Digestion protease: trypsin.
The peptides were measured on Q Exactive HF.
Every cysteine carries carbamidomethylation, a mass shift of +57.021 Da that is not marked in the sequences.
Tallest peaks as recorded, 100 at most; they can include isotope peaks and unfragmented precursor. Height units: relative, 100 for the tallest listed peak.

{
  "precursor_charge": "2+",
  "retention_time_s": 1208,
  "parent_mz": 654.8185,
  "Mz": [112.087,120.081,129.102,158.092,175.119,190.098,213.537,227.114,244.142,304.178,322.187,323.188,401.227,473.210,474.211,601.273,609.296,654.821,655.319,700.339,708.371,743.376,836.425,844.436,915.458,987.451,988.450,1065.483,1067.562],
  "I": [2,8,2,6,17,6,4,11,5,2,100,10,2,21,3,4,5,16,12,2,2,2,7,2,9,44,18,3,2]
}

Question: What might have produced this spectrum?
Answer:
* SRNDQVATDFR: very high

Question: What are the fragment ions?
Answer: y1 (175.119); y2 (322.187); y5 (609.296); y6 (708.371); y7 (836.425); y9 (1065.483); b2 (244.142); b4 (473.210); b5 (601.273); b6 (700.339); b9 (987.451); y1-NH3 (158.092); y2-H2O (304.178); b2-NH3 (227.114); parent(2+) (654.821); immonium R-NH3 (112.087); immonium F (120.081); y2+i (323.188); b4+i (474.211); parent(2+)+i (655.319); b9+i (988.450)

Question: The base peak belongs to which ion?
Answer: The ion observed at m/z 322.187 is y2. It represents the last 2 residues (FR), charge 1+.